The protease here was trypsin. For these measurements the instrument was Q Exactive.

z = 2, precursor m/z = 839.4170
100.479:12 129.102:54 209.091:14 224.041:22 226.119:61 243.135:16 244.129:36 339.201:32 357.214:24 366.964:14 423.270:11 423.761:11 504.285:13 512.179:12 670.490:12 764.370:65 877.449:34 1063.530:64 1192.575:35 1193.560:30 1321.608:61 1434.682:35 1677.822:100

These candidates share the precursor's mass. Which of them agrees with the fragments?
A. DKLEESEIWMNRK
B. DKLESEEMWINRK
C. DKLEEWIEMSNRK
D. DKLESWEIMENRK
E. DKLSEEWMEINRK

C, peptide DKLEEWIEMSNRK. Number of matched b and y ions: 6 for A, 5 for B, 9 for C, 5 for D and 4 for E.

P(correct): 99%
Identified fragments: y4 = 504.285, y6 = 764.370, y7 = 877.449, y8 = 1063.530, y9 = 1192.575, y10 = 1321.608, y11 = 1434.682, b2 = 244.129, b3 = 357.214, y1-H2O = 129.102, b2-H2O = 226.119, b3-H2O = 339.201, parent = 1677.822, int(LE) = 243.135